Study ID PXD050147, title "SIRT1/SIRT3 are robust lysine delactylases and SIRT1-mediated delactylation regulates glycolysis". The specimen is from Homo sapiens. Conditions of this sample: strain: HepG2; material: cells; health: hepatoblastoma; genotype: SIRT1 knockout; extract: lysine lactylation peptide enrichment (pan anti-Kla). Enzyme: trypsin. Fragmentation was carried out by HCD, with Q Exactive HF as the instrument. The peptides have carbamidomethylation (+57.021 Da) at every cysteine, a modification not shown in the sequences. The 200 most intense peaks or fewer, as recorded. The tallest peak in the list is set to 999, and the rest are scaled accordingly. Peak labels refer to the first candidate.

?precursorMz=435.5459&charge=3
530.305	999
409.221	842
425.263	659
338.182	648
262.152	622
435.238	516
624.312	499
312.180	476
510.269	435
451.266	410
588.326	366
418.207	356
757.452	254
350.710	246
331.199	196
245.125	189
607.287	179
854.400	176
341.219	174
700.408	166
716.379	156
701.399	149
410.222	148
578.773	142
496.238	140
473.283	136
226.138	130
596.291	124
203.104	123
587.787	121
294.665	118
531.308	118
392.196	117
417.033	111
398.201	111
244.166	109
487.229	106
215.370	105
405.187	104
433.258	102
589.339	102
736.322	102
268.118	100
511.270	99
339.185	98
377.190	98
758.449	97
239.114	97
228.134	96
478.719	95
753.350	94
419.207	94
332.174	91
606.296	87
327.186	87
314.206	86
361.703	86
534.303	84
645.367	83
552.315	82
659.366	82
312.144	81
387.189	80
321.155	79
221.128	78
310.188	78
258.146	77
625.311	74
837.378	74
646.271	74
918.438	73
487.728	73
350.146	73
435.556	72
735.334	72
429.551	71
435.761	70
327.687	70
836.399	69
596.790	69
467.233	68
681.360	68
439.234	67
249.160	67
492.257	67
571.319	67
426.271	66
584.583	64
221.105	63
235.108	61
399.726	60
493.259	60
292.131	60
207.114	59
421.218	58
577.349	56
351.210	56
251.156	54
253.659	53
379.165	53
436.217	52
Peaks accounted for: 312.180 y2, 425.263 y3, 588.326 y4, 294.665 y4^2, 659.366 y5, 716.379 y6, 918.438 y8, 258.146 b2, 387.189 b3, 646.271 b6, 350.146 b7-18^2, 426.271 y3 M+1
Assignment: K(lac)GESDGAYIHR (prob. 90%)
Matched intensity: 15%; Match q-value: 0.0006; Order not shown by the fragments: K1-G2, S4-D5, H10-R11